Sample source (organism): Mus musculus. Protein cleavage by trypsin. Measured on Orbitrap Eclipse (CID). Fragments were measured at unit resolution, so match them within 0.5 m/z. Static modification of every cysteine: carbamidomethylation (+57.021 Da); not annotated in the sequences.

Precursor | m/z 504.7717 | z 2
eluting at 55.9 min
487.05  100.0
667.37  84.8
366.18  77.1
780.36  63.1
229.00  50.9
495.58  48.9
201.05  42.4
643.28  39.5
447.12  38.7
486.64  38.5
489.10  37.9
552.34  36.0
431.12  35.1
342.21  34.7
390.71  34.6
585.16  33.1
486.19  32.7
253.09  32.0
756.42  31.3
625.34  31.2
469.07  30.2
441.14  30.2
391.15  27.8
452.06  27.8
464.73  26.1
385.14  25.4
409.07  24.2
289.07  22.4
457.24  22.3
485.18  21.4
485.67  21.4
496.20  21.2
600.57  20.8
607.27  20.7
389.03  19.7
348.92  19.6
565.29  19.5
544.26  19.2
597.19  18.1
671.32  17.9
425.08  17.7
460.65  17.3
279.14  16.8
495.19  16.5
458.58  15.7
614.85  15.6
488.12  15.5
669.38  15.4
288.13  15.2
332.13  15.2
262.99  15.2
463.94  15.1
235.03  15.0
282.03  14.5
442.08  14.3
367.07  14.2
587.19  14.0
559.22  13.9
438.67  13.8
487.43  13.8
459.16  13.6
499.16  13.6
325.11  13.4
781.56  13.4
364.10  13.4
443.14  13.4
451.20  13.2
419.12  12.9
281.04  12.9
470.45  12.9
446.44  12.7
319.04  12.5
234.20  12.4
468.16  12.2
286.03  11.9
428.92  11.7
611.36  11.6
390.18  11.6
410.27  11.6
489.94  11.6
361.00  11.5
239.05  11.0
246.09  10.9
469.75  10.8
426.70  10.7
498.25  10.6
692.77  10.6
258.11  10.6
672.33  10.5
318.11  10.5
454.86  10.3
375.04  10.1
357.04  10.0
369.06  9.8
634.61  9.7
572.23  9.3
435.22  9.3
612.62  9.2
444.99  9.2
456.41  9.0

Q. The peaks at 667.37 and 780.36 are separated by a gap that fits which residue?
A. They sit 112.99 apart, and that matches leucine or isoleucine (L/I) (residue mass 113.08).

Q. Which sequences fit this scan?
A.
- DLLDSVLPH | 0.99

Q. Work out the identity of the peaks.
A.
- a2, 201.05
- b2, 229.00
- y2, 253.09
- b3, 342.21
- y3, 366.18
- y3 M+1, 367.07
- y7++, 390.71
- b4, 457.24
- parent-H2O++, 495.58
- b5, 544.26
- y5, 552.34
- b6-H2O, 625.34
- b6, 643.28
- y6, 667.37
- b7, 756.42
- y7, 780.36
- y7 M+1, 781.56

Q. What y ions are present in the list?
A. y2, y3, y5, y6 and y7.